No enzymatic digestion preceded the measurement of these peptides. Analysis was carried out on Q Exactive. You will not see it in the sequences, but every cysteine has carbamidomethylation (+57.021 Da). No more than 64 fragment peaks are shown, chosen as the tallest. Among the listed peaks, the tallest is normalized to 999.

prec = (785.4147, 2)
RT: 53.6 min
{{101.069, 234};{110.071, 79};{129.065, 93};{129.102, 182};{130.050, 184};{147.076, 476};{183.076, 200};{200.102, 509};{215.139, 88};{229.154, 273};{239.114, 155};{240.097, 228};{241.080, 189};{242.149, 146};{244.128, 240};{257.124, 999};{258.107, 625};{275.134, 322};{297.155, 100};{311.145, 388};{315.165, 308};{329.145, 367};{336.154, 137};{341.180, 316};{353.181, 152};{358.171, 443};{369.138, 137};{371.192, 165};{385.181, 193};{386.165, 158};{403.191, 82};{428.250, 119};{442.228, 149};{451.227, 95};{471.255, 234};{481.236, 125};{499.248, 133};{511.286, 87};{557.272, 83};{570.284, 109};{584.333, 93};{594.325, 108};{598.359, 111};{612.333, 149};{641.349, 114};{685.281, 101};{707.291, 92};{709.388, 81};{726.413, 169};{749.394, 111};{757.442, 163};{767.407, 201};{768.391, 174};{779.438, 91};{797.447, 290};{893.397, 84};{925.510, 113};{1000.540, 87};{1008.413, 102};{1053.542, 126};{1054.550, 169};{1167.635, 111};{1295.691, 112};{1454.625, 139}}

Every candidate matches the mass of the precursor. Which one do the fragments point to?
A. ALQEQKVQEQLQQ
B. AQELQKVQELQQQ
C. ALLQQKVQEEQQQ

Result: B, AQELQKVQELQQQ. Per candidate, the matched b and y ions number 9 for A, 13 for B and 6 for C.

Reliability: high
Labelled peaks: 101.069 [imm(Q)], 129.065 [y1-H2O], 130.050 [y1-NH3], 147.076 [y1], 183.076 [b2-NH3], 200.102 [b2], 257.124 [y2-H2O], 258.107 [y2-NH3], 275.134 [y2], 329.145 [b3], 341.180 [b6-NH3++], 353.181 [int(QEL-H2O)], 371.192 [int(QEL)], 385.181 [y3-H2O], 386.165 [y3-NH3], 403.191 [y3], 442.228 [b4], 499.248 [y4-NH3], 570.284 [b5], 612.333 [y10-H2O++], 779.438 [b7-H2O], 797.447 [b7], 925.510 [b8], 1000.540 [y8], 1054.550 [b9], 1167.635 [b10], 1295.691 [b11]